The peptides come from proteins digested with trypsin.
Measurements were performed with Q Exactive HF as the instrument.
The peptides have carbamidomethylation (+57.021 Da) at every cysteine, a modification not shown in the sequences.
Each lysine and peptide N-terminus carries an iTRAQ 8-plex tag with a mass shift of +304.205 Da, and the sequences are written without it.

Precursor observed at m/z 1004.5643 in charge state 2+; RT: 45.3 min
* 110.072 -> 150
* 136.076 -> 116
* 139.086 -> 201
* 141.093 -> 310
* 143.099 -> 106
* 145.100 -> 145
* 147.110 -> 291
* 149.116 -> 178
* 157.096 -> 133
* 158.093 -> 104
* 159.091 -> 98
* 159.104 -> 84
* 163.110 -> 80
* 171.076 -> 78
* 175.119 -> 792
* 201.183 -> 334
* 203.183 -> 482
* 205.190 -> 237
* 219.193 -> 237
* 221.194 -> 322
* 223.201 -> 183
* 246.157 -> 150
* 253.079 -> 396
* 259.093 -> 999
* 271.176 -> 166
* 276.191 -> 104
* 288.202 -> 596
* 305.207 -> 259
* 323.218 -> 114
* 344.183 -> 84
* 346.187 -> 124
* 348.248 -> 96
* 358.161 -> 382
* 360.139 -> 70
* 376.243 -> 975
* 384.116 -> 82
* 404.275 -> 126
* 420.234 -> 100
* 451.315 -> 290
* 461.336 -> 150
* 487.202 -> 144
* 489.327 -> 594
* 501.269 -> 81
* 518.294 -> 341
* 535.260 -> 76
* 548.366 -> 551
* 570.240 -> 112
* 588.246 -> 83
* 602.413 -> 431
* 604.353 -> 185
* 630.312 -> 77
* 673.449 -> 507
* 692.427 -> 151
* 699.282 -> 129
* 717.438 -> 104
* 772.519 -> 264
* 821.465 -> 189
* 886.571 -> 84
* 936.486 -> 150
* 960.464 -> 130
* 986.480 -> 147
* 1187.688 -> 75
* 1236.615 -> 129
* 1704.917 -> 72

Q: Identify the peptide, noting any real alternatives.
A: AILAVGGWN(deam)EGSPK
Est. probability: 0.99

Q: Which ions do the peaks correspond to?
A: 451.315 -> y1, 548.366 -> y2, 692.427 -> y4, 821.465 -> y5, 936.486 -> y6, 1236.615 -> y9, 376.243 -> b1, 489.327 -> b2, 602.413 -> b3, 673.449 -> b4, 772.519 -> b5, 886.571 -> b7, 1187.688 -> b9, 348.248 -> a1, 461.336 -> a2, 159.091 -> imm. W

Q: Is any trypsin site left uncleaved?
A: Zero missed sites.